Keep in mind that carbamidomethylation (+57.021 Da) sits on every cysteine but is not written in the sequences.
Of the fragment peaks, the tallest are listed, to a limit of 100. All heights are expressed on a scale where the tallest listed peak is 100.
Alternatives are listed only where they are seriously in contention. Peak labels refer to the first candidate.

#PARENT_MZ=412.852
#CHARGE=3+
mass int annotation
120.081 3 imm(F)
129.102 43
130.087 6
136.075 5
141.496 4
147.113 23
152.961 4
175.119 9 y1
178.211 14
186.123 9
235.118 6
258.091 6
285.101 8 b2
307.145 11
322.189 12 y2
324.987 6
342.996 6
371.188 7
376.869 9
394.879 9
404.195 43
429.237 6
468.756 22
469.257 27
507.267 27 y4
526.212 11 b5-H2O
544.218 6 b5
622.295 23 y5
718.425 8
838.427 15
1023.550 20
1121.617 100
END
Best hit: M[Oxidation]HTASADGQFR (99%)
Calculated mass: 1235.5353 Da; Bond coverage: 6 of 10; Protein match: GMP synthase (glutamine-hydrolyzing) (LOC113499351, A0A7E5W4L0); Organism: Trichoplusia ni; Observed mass: 1235.534 Da; Order taken from the database: M1-H2, T3-S5, G8-Q9

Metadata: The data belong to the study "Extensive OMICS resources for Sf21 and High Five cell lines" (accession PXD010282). Organisms in this study: Spodoptera frugiperda and Trichoplusia ni. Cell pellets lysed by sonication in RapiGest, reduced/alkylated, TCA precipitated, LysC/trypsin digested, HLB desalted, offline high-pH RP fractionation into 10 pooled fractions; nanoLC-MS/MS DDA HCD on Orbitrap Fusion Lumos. Sample conditions: strain: High Five; material: cells; extract: tryptic peptides, high pH reversed-phase prefractionated; method: MaxQuant Andromeda peak list, HCD FTMS. Digestion enzyme: trypsin. Note that fragments of known charge are reported as if singly charged.